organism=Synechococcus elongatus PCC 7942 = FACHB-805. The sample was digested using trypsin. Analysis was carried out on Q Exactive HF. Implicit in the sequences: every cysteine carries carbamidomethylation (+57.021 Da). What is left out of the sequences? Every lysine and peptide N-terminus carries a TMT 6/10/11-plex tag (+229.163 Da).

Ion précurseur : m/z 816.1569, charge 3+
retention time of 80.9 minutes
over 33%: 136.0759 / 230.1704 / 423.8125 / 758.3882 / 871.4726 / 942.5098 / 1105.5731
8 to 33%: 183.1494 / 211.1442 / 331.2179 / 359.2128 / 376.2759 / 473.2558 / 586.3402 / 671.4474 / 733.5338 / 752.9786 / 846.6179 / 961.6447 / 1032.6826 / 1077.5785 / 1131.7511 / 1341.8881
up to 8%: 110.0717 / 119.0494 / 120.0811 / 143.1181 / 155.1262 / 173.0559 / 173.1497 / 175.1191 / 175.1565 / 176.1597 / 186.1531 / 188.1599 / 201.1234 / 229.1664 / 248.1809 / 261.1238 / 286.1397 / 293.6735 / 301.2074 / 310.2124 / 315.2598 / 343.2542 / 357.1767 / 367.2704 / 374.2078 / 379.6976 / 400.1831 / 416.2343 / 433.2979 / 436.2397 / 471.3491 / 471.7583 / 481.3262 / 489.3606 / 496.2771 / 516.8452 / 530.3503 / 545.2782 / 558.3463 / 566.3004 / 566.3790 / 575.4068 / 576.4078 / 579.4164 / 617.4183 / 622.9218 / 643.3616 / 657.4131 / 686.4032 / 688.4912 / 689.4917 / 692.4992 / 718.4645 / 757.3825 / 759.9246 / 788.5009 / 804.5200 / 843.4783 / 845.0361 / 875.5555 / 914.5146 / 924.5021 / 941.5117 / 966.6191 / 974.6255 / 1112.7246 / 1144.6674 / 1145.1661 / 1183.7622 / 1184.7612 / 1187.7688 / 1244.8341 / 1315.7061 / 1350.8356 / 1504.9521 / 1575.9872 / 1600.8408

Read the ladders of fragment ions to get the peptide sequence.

The precursor's neutral mass is 2445.449 Da, given m/z 816.1569 and charge 3+.

y ladder from the C-terminus, baseline water + proton = 19.018:
y1 376.2759: +357.2581 = K(+229.16)
y2 733.5338: +357.2579 = K(+229.16)
y3 846.6179: +113.0841 = L/I
y4 961.6447: +115.0268 = D
y5 1032.6826: +71.0379 = A
y6 1131.7511: +99.0685 = V
y7 1244.8341: +113.0830 = L/I
y8 1341.8881: +97.0540 = P
y9 1504.9521: +163.0640 = Y
y10 1575.9872: +71.0351 = A
From the final y ion to the full peptide (MH+): 870.47 = a gap (residues unknown)

Series: b; read from: N-terminus; start: a proton (1.007):
b1 359.2128: +358.2055 = E with the terminal +229.16
b2 416.2343: +57.0215 = G
b3 473.2558: +57.0215 = G
b4 586.3402: +113.0844 = L/I
b5 643.3616: +57.0214 = G
b6 758.3882: +115.0266 = D
b7 871.4726: +113.0844 = L/I
b8 942.5098: +71.0372 = A
b9 1105.5731: +163.0633 = Y
b11 1315.7061: +210.1330 = a gap, perhaps L/I + P
b 1600.8408: +285.1347 = a gap, perhaps E + R, or V + W
The gap from the last b ion to the whole peptide (MH+, less water) is 827.60, which corresponds to a gap (residues unknown)

The peptide matched here is EGGLGDLAYPLVADLKK; its mass is calculated as 2445.445 Da. Telling L from I takes more than these masses.

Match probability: 99%
Fragment ions: 758.3882: b6; 230.1704: cleaved tag; 136.0759: imm. Y; 942.5098: b8; 423.8125: y3++; 871.4726: b7; 1105.5731: b9; 671.4474: y8++; 1341.8881: y8; 376.2759: y1; 1032.6826: y5; 846.6179: y3; 211.1442: PL internal; 359.2128: b1; 473.2558: b3; 183.1494: PL-CO internal; 586.3402: b4; 733.5338: y2; 1131.7511: y6; 961.6447: y4; 1077.5785: a9; 752.9786: y9++; 331.2179: a1; 643.3616: b5; 566.3790: y6++; 558.3463: a4; 516.8452: y5++; 914.5146: a8; 310.2124: PLV internal; 416.2343: b2; 1244.8341: y7; 481.3262: y4++; 286.1397: LGD internal; 496.2771: PLVAD internal; 173.0559: GD internal; 1600.8408: b14; 1504.9521: y9; 261.1238: YP internal; 1315.7061: b11; 367.2704: y2++; 843.4783: a7; 924.5021: b8-H2O; 471.3491: LK internal; 657.4131: ADLK internal; 622.9218: y7++; 788.5009: y10++; 374.2078: YPL internal; 357.1767: GDLA internal; 845.0361: y11++; 1575.9872: y10